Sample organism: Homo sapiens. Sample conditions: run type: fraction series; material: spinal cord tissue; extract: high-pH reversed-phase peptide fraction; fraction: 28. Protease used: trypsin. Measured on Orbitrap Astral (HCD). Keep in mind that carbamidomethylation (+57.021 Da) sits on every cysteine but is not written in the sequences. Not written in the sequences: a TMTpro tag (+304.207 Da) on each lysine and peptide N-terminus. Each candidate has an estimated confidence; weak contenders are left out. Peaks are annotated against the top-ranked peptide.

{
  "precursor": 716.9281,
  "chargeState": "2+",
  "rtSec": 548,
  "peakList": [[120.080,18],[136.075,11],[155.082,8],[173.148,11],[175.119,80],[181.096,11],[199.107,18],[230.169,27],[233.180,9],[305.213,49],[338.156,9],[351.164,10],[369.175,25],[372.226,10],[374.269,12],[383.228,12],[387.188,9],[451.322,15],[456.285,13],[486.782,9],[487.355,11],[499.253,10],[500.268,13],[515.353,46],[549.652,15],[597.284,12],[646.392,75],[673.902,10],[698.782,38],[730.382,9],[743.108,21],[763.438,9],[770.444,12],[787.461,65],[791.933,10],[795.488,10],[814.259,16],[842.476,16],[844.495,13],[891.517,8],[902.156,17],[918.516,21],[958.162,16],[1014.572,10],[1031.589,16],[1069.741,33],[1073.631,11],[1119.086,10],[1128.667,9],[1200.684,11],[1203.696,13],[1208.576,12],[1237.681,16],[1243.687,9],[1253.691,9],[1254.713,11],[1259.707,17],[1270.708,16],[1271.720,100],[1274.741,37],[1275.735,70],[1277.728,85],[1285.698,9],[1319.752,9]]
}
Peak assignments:
175.119,y1
305.213,intact tag
374.269,a1
387.188,PTST internal
487.355,a2
500.268,PTSTI internal
515.353,b2
646.392,b3
770.444,y7-NH3
787.461,y7
844.495,b5
918.516,y8
1014.572,b7-H2O
1031.589,y9
Best candidate: PLMPTSTILR (99%)
PTMs: only the fixed ones
Chemical formula: C58[13C]7H114N14[15N]2O17S
Theoretical neutral mass: 1431.8444 Da
Share of listed intensity explained: 32%
Cleavages seen: 5 of 9
Taxon: Homo sapiens
Order not shown by the fragments: P4-T5, S6-L9